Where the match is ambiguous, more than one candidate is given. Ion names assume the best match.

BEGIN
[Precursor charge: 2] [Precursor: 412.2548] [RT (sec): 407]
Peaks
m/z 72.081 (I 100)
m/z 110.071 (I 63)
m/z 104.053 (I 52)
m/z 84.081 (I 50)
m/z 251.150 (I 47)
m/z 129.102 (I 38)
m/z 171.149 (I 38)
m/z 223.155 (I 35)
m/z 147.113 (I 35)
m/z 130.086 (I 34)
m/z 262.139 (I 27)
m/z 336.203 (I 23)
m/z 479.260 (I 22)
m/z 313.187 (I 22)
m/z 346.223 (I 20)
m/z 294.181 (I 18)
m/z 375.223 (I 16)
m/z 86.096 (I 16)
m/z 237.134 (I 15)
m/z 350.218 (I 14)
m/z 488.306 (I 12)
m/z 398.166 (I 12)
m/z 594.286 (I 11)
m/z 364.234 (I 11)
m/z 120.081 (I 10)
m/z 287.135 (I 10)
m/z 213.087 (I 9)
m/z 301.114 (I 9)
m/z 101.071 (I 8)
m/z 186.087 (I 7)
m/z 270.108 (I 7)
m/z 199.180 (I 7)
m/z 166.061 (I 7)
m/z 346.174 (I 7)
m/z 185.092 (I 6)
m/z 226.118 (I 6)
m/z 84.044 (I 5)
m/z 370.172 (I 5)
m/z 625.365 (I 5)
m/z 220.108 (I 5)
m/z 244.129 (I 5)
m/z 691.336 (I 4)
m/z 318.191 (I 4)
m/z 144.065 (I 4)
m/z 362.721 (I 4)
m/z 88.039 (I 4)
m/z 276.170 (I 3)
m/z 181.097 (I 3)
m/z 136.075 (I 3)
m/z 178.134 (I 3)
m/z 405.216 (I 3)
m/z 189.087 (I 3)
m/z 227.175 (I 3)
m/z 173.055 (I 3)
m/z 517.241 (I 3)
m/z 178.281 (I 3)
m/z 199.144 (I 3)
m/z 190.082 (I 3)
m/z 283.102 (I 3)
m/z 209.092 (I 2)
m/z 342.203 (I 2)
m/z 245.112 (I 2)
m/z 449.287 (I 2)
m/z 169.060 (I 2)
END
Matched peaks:
147.113 → y1 +K
262.139 → y2 +D
375.223 → y3 +I
488.306 → y4 +L
625.365 → y5 +H
313.187 → y5^2
362.721 → y6^2 +V
199.144 → b2 +VV
336.203 → b3 +H
449.287 → b4 +L
129.102 → y1-H2O
130.086 → y1-NH3
244.129 → y2-H2O
245.112 → y2-NH3
318.191 → b3-H2O
171.149 → a2
199.180 → int(LI-CO)
223.155 → int(HL-CO)
227.175 → int(LI)
237.134 → int(VH)
251.150 → int(HL)
342.203 → int(LID)
350.218 → int(VHL)
364.234 → int(HLI)
479.260 → int(HLID)
72.081 → immonium V
84.081 → immonium K-NH3
86.096 → immonium L/I
88.039 → immonium D
110.071 → immonium H
First choice: VVHLIDK (0.99)
PTMs: none
Formula: C38H66N10O10
Mass error: -1.6 ppm
Share of listed intensity explained: 72%
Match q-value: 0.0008
Protein match: Transforming growth factor-beta-induced protein ig-h3 (TGFBI, Q15582)
Taxon: Homo sapiens
Measured neutral mass: 822.495 Da
Termini: one end was not made by the enzyme

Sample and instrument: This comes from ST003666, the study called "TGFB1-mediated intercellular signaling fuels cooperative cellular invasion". The sample was obtained from Homo sapiens. Conditions of this sample: material: conditioned medium; strain: follower subpopulation. The proteins were cleaved with trypsin. Run on Thermo Orbitrap Fusion Lumos Tribrid, fragmented with HCD.